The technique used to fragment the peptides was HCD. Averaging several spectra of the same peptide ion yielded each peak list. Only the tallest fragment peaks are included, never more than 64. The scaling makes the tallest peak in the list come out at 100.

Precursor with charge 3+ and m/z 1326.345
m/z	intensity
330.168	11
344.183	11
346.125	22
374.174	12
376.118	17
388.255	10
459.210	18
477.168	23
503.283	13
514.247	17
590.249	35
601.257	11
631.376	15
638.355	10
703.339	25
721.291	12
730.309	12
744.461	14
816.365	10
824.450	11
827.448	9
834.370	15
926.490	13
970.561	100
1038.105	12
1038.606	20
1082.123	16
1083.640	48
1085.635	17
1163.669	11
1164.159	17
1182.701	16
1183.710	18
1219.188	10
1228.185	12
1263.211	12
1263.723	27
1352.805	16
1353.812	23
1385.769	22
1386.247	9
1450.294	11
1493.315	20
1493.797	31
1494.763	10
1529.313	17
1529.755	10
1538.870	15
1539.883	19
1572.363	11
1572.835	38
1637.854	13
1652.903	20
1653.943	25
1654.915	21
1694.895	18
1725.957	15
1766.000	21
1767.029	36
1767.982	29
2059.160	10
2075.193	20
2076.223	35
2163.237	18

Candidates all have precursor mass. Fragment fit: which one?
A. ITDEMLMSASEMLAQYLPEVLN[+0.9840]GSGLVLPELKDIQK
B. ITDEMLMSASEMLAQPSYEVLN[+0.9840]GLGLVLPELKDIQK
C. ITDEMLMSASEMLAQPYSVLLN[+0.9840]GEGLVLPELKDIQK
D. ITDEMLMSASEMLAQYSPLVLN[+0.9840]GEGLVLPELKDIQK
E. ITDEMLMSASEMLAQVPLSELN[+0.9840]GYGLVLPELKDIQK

Best fit: D

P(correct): 0.99
Peak annotations:
b3 330.168
int TDE 346.125
int EML 374.174
int DEM 376.118
y3 388.255
b4 459.210
int TDEM 477.168
y4 503.283
b5 590.249
y5 631.376
b6 703.339
y6 744.461
b7-H2O 816.365
y15++ 827.448
b7 834.370
y8 970.561
y19++ 1038.606
y20++ 1082.123
y9 1083.640
y21++ 1163.669
y21++ isotope 1164.159
y10 1182.701
y10 isotope 1183.710
y22-NH3++ 1219.188
y23++ 1263.211
y23++ isotope 1263.723
y12 1352.805
y12 isotope 1353.812
y27++ 1493.315
y27++ isotope 1493.797
y14 1538.870
y14 isotope 1539.883
y29++ 1572.363
y30++ 1637.854
y15 1653.943
y16 1767.029
y19-NH3 2059.160
y19 2076.223
y20 2163.237